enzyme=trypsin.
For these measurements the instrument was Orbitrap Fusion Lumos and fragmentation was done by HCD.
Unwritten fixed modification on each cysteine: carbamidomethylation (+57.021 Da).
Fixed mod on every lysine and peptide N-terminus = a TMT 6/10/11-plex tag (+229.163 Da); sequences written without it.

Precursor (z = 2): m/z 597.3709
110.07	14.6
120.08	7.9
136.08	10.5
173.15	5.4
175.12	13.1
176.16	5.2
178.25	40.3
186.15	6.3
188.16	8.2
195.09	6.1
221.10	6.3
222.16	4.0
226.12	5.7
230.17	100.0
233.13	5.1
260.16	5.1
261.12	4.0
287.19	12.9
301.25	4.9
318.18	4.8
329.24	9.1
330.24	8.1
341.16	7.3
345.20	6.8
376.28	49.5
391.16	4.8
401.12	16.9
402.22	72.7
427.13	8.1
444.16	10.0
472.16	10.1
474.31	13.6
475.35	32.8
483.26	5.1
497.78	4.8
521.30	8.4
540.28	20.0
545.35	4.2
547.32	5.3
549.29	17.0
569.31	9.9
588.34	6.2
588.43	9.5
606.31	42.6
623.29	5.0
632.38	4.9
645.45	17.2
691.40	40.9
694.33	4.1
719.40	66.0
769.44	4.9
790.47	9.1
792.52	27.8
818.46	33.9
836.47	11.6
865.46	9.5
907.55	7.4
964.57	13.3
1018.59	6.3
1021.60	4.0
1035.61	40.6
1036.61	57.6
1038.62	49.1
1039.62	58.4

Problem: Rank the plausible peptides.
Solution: GDFGLVK, 99%

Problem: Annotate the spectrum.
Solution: 376.28 -> y1; 475.35 -> y2; 588.43 -> y3; 645.45 -> y4; 792.52 -> y5; 907.55 -> y6; 287.19 -> b1; 402.22 -> b2; 549.29 -> b3; 606.31 -> b4; 719.40 -> b5; 818.46 -> b6; 521.30 -> a3; 691.40 -> a5; 790.47 -> a6; 318.18 -> int(FGL); 120.08 -> Imm-F; 230.17 -> cleaved tag

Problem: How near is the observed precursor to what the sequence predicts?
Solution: The theoretical m/z is 597.3684, which gives an error of +4.3 ppm.

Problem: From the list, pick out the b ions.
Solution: b1, b2, b3, b4, b5 and b6.

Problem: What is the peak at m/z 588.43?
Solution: Peak m/z 588.43 -> y3: the last 3 residues (LVK), charge 1+.